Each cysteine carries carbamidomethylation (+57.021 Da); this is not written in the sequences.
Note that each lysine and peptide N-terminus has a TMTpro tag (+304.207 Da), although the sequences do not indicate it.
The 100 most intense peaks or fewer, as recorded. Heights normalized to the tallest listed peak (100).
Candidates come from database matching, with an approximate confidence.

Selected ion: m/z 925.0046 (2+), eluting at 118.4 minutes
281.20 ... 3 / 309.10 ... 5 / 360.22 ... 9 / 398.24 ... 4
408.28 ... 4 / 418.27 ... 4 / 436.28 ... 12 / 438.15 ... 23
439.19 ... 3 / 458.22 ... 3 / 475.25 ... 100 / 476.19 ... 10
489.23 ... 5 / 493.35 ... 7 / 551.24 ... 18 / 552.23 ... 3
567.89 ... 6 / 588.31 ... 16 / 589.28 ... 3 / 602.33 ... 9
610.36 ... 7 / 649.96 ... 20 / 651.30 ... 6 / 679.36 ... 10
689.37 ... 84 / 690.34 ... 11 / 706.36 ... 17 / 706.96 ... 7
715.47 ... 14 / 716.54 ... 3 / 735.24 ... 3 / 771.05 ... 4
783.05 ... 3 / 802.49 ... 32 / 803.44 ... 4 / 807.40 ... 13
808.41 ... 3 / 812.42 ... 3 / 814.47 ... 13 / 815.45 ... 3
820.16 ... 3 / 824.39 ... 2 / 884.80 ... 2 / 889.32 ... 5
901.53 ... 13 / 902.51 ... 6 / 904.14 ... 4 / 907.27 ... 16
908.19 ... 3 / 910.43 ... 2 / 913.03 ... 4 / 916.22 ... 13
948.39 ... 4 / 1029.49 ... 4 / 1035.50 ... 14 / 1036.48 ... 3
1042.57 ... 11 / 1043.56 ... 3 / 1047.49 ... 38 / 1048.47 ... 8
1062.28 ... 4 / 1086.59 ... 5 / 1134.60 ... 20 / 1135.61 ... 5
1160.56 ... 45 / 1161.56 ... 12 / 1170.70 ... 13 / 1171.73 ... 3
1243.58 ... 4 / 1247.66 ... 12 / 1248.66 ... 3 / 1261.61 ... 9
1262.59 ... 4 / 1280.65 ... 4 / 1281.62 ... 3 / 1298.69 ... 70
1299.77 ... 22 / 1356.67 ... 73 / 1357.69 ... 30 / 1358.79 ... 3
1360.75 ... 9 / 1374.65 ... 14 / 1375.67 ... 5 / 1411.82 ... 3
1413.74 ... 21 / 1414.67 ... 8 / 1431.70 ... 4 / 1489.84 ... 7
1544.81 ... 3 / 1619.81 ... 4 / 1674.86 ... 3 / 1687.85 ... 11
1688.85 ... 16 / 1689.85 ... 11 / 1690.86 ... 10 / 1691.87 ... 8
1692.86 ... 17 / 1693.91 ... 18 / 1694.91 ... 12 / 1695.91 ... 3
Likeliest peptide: MGWQDIVLLEQGR
Confidence: 99%
PTMs: only the fixed ones
Molecular formula: C76[13C]7H134N20[15N]2O23S
Calculated mass: 1847.9888 Da
Error: +3.1 ppm
Share of listed intensity explained: 39%
Protein match: Pyruvate dehydrogenase phosphatase regulatory subunit, mitochondrial (Pdpr, A0A8I5ZQQ3)
Residues: 113-125
Protein's organism: Rattus norvegicus
Interpreted peaks:
  475.25 b2-H2O
  1356.67 y11
  1357.69 y11 isotope
  1413.74 y12
  1134.60 b7
  1035.50 b6
  715.47 y6
  1170.70 y10
  807.40 b4
  814.47 y7
  916.22 precursor-H2O 2+
  1247.66 b8
  436.28 b1
  1042.57 y9
  679.36 b3
  476.19 b2-H2O isotope
  602.33 y5
  1360.75 b9
  360.22 y3
  1414.67 y12 isotope
  1489.84 b10
  493.35 b2
  651.30 a3
  489.23 y4
  1135.61 b7 isotope
  408.28 a1
  1036.48 b6 isotope
  1248.66 b8 isotope
  1674.86 b12
  1171.73 y10 isotope
  815.45 y7 isotope
  808.41 b4 isotope
  1043.56 y9 isotope
  716.54 y6 isotope

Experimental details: Taxon: Rattus norvegicus. The sample: strain: Sprague Dawley; material: supraoptic nucleus (neuronal cell bodies); group: treatments mixed within TMT plex: control and 48 h water deprivation; fraction: 13. Proteins were digested with trypsin. The mass spectrometer used was Orbitrap Fusion Lumos, with CID as the fragmentation method. Fragments were measured at unit resolution, so match them within 0.5 m/z.